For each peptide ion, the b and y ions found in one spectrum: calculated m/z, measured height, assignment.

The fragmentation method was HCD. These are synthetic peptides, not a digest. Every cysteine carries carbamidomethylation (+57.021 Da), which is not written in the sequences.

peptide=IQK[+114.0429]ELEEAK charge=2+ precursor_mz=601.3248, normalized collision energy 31
147.11|17.0 <y1>
218.15|33.0 <y2>
242.15|36.0 <b2>
347.19|14.0 <y3>
476.24|19.0 <y4>
480.75|11.0 <y7++>
484.29|16.0 <b3>
492.75|1.0 <b7++>
544.78|23.0 <y8++>
589.32|24.0 <y5>
613.33|5.0 <b4>
718.36|43.0 <y6>
726.41|2.0 <b5>
855.46|3.0 <b6>
960.50|100.0 <y7>
984.50|4.0 <b7>
1055.54|2.0 <b8>
1088.56|14.0 <y8>

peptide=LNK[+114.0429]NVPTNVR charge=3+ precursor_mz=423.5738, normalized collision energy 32
175.12|8.0 <y1>
228.13|6.0 <b2>
274.19|3.0 <y2>
292.66|3.0 <b4++>
293.67|19.0 <y5++>
388.23|9.0 <y3>
470.27|6.0 <b3>
489.28|32.0 <y4>
584.32|10.0 <b4>
586.33|100.0 <y5>
683.38|4.0 <b5>
685.40|2.0 <y6>
799.44|2.0 <y7>

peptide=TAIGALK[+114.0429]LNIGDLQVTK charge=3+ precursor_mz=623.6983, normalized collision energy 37
147.11|13.0 <y1>
173.09|82.0 <b2>
248.16|33.0 <y2>
286.18|6.0 <b3>
343.20|5.0 <b4>
347.23|25.0 <y3>
475.29|14.0 <y4>
555.34|1.0 <b10++>
588.37|33.0 <y5>
671.89|4.0 <y11++>
703.40|13.0 <y6>
728.43|3.0 <y12++>
760.42|100.0 <y7>
769.46|5.0 <b7>
873.50|30.0 <y8>
882.54|4.0 <b8>
987.55|44.0 <y9>
1100.63|45.0 <y10>
1342.77|7.0 <y11>